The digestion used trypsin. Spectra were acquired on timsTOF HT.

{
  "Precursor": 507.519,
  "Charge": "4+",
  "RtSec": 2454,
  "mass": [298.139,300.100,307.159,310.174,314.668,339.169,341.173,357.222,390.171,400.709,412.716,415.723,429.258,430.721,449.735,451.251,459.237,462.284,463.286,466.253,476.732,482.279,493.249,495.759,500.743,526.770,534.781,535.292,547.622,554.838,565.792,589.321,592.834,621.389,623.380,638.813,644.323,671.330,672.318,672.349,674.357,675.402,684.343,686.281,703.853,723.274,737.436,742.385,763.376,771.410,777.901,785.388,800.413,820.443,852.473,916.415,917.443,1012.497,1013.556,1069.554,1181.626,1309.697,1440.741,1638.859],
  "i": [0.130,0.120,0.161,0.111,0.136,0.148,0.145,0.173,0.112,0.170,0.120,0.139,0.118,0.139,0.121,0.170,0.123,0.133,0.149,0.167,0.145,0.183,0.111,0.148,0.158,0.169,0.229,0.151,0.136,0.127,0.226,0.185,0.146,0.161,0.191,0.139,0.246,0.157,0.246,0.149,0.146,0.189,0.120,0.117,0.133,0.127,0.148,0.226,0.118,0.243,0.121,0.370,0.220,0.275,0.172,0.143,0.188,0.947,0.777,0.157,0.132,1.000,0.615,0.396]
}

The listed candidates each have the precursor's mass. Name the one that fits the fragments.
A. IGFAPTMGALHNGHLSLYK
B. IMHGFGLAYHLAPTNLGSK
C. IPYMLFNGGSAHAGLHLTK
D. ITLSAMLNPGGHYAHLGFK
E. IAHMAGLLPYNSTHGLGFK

A
Match counts for b and y ions: 9 for A, 1 for B, 0 for C, 0 for D and 1 for E.

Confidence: very high
Assigned peaks: y2 (310.174); y8 2+ (466.253); y9 2+ (534.781); y5 (623.380); y14 2+ (771.410); y10 (1181.626); y12 (1309.697); y13 (1440.741); y15 (1638.859)